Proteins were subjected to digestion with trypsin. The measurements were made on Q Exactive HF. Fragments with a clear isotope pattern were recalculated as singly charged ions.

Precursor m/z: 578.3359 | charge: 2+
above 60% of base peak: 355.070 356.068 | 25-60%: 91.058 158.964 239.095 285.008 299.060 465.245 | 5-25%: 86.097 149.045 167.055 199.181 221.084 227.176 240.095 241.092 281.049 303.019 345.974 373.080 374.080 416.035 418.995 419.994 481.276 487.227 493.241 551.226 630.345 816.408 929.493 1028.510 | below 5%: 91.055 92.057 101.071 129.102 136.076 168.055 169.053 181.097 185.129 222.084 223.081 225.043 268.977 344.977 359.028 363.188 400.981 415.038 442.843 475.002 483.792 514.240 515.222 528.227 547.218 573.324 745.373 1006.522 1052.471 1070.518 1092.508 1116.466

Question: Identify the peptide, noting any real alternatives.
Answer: {"LILADGPLSEK": "99%"}

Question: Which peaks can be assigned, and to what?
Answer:
465.245: y9^2+
199.181: a2
86.097: imm(L/I)
929.493: y9
630.345: y6
227.176: b2
816.408: y8
745.373: y7
129.102: y1-18
573.324: y5
363.188: y3

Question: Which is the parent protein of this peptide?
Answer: Putative glycosyl transferase, family 4 (NVIE_013370, A0A060HG28), residues 296 to 306.

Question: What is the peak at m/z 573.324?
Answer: For m/z 573.324, the assignment is y5: the last 5 residues (PLSEK), charge 1+.